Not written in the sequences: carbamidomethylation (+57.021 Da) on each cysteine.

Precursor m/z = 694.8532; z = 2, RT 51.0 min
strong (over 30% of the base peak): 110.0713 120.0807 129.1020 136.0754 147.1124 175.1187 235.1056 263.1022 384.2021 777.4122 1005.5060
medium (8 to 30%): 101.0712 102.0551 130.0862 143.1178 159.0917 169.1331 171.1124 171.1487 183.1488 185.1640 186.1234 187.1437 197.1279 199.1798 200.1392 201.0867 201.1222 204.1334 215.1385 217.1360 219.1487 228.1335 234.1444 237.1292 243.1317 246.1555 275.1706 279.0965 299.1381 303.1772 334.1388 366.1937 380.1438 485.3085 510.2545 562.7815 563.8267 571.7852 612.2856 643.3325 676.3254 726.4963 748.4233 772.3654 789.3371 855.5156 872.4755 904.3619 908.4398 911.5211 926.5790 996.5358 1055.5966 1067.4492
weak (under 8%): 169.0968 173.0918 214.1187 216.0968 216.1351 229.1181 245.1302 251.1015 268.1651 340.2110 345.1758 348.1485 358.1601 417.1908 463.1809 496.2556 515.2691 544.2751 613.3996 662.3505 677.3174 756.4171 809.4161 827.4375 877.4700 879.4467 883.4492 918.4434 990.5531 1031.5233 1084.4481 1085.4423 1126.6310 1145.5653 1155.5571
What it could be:
#1 FVHPMPAVFESK 0.99
Mods: none | Formula: C66H97N15O16S | Bond coverage: 6 of 11 | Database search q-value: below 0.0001 | From protein: Trehalose-6-phosphate synthase (100120006, A0A7M7IZH9) | Location: 603-614 | Organism: Nasonia vitripennis | Measured neutral mass: 1387.692 Da
Annotation:
102.0551,immonium E
110.0713,immonium H
120.0807,immonium F
129.1020,y(1)-H2O
130.0862,y(1)-NH3
147.1124,y(1)
216.1351,y(2)-H2O
219.1487,a(2)
234.1444,y(2)
268.1651,int PAV
345.1758,y(3)-H2O
366.1937,b(3)-H2O
384.2021,b(3)
496.2556,int PMPAV
510.2545,y(4)
544.2751,int PAVFE
562.7815,y(10)-H2O++
571.7852,y(10)++
662.3505,y(6)-H2O
777.4122,y(7)
879.4467,b(8)
1005.5060,y(9)
1155.5571,b(10)

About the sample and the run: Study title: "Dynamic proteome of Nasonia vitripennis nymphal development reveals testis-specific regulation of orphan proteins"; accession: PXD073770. This one is from Nasonia vitripennis. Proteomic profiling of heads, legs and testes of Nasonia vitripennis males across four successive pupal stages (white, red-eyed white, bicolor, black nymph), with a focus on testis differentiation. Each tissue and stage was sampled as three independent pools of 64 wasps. Enzymatic digestion was performed using trypsin. MS instrument: Q Exactive HF.